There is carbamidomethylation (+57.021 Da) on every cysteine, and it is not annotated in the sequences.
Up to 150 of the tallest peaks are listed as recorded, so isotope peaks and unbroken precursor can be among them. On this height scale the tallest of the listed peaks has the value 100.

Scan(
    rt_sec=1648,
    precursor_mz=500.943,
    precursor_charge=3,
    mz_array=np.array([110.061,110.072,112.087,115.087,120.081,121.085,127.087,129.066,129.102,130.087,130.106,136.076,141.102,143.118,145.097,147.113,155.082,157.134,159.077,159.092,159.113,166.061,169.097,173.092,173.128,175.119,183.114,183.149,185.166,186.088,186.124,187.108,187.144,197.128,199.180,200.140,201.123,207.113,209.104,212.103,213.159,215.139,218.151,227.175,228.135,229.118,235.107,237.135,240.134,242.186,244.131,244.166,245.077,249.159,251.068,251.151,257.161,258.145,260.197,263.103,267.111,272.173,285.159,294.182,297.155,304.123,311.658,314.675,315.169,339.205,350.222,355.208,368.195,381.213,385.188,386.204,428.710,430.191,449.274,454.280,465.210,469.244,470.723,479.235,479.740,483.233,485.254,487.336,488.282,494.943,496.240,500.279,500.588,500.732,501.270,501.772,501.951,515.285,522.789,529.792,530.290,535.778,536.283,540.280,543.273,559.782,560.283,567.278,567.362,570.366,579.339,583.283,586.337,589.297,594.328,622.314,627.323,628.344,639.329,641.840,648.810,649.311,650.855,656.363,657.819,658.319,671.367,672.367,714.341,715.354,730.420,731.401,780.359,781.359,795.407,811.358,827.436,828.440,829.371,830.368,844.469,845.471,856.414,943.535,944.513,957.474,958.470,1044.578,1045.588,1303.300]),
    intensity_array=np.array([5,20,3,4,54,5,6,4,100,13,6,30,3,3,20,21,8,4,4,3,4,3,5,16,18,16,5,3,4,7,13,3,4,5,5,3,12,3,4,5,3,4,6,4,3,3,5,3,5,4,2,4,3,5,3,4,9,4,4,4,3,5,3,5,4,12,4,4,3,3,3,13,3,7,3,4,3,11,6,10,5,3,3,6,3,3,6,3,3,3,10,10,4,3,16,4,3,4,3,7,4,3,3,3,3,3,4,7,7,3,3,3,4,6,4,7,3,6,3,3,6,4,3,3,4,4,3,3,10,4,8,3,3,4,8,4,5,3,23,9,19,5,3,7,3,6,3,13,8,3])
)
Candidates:
  ATGAGVTVNYLVHAK - 99%
Elemental formula: C67H109N19O20
Calculated monoisotopic mass: 1499.8096 Da
Explained intensity: 39%
Peak identities:
110.07 → Imm-H
129.10 → y1-H2O
130.09 → y1-NH3
130.11 → y1-H2O 13C
136.08 → Imm-Y
145.10 → a2
147.11 → y1
155.08 → b2-H2O
173.09 → b2
186.09 → int GAG
200.14 → y2-H2O
201.12 → y2-NH3
212.10 → b3-H2O
218.15 → y2
228.14 → int AGV
240.13 → int GVT-H2O
258.15 → int GVT
355.21 → y3
454.28 → y4
494.94 → parent-H2O^3
522.79 → y9^2
540.28 → b7-H2O
567.36 → y5
656.36 → y13-NH3^2
730.42 → y6
827.44 → y7-NH3
828.44 → y7-NH3 13C
844.47 → y7
845.47 → y7 13C
943.54 → y8
1044.58 → y9
1045.59 → y9 13C

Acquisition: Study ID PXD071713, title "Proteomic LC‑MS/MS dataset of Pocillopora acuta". The sample was prepared from Pocillopora acuta. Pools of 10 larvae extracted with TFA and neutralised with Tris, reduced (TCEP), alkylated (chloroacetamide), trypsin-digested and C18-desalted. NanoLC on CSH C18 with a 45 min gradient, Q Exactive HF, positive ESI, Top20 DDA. Sample conditions: material: whole larvae (pool of 10); time: stage 4 settler. Digest: trypsin. Spectra from Q Exactive HF, fragmentation method HCD.